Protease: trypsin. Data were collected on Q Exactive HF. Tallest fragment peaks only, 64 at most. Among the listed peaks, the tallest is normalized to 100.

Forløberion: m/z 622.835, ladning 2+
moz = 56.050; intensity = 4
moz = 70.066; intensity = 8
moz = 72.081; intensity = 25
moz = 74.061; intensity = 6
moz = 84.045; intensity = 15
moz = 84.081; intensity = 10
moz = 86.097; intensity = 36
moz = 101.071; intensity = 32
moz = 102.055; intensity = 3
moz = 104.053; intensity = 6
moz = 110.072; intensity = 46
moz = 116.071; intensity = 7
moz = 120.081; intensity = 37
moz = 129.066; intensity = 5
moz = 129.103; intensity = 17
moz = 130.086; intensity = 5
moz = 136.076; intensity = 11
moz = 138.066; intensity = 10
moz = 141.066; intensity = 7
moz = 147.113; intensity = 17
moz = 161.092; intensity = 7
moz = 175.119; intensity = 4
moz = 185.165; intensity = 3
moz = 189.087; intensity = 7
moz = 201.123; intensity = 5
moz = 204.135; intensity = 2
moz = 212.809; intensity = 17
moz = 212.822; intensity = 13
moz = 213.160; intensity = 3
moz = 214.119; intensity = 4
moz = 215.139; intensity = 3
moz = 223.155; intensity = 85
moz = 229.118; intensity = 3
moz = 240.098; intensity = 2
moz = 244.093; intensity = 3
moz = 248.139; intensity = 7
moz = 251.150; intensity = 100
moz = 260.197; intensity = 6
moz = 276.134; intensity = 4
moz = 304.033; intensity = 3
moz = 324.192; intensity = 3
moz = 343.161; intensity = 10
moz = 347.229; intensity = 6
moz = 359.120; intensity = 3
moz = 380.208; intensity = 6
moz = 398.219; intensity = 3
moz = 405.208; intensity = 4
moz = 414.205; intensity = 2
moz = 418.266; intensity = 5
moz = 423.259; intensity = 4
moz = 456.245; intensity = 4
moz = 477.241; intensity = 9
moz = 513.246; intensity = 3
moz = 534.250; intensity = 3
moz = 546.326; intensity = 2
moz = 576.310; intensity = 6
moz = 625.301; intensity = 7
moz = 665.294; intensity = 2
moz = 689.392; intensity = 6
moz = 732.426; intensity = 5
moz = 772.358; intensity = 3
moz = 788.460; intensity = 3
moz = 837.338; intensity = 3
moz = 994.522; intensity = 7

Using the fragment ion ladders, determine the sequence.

Precursor m/z 622.835 at 2+ works out to 1243.655 Da neutral mass.

Reading from the C-terminal end, the y series starts at water plus a proton (19.018):
y1 147.113: +128.095 = K
y2 260.197: +113.084 = L/I
y3 347.229: +87.032 = S
y4 418.266: +71.037 = A
y5 546.326: +128.060 = Q
y7 732.426: +186.100 = a gap (could be S + V, in either order)
y9 994.522: +262.096 = a gap (could be D + F, or M + M, in either order)
Difference between MH+ and the last y ion: 250.14 = a gap (could be H + L/I, in either order)

Beginning at a proton (1.007), read the b ions from the N-terminus:
b2 251.150: +250.143 = a gap (could be H + L/I, in either order)
b3 398.219: +147.069 = F
b4 513.246: +115.027 = D

Partial sequence: [250.143]FD[186.100]QASLK. Any L could be I.

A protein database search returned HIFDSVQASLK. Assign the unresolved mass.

250.143 Da is HI, whose residues add up to 250.143.
186.100 Da is SV, whose residues add up to 186.100.
Its calculated mass is 1243.656 Da, and the precursor gives 1243.655.

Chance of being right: 99%
Explained peaks: 147.113 y_1 | 260.197 y_2 | 347.229 y_3 | 418.266 y_4 | 546.326 y_5 | 732.426 y_7 | 994.522 y_9 | 251.150 b_2 | 398.219 b_3 | 513.246 b_4 | 414.205 b_7^2+ | 129.103 y_1-18 | 130.086 y_1-17 | 380.208 b_3-18 | 223.155 a_2 | 201.123 int(SL) | 72.081 imm V | 84.045 imm Q-17 | 84.081 imm K-17 | 86.097 imm L/I | 101.071 imm Q | 110.072 imm H | 120.081 imm F
Another precursor seems to contribute: KFADYFQQGDMESNGK/3 at m/z 622.28, with 204.135 y_2 | 405.208 y_4 | 534.250 y_5 | 625.301 b_5 | 665.294 y_6 | 837.338 y_8